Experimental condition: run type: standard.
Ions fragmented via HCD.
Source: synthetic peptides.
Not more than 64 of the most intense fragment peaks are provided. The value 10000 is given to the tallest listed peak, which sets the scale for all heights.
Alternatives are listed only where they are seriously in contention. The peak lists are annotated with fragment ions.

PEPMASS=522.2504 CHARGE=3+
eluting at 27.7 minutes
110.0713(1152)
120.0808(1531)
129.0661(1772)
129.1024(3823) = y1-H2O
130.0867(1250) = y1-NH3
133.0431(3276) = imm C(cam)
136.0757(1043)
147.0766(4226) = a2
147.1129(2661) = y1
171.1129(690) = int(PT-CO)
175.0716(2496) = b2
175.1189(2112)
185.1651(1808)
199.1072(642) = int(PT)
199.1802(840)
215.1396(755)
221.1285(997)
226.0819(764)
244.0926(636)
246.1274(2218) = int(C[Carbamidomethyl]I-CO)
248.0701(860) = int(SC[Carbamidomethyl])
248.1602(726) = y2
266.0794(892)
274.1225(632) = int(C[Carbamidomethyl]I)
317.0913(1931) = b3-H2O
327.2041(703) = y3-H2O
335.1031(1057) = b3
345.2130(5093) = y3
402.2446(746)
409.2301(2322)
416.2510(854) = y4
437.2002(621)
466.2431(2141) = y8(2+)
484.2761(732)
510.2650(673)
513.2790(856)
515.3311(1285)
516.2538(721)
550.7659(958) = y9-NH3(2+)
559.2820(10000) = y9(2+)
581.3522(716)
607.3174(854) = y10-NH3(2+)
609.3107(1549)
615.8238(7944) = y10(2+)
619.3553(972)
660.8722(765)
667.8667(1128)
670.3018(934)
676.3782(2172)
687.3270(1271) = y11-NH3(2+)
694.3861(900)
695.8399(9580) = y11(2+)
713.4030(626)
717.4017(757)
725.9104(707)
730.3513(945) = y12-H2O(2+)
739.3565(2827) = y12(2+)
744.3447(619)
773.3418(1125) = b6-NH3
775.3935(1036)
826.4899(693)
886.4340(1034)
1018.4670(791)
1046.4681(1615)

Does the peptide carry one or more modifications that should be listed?
Yes, modified as follows: carbamidomethylation on C3.

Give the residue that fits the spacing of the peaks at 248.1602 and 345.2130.
The gap equals 97.0528 and corresponds to proline (P), which has a residue mass of 97.0528.

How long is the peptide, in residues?
Residues: 13.

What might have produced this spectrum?
SSC[Carbamidomethyl]IWRMNNAPTK (confidence 0.99)

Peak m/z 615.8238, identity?
m/z 615.8238 is identified as y10(2+), representing the last 10 residues (IWRMNNAPTK), charge 2+.

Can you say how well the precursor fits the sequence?
The mass error is +0.5 ppm, as the calculated m/z is 522.2501.

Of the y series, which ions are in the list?
y1, y2, y3, y4, y8, y9, y10, y11 and y12.

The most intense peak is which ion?
The ion y9(2+) accounts for m/z 559.2820: the last 9 residues (WRMNNAPTK), charge 2+.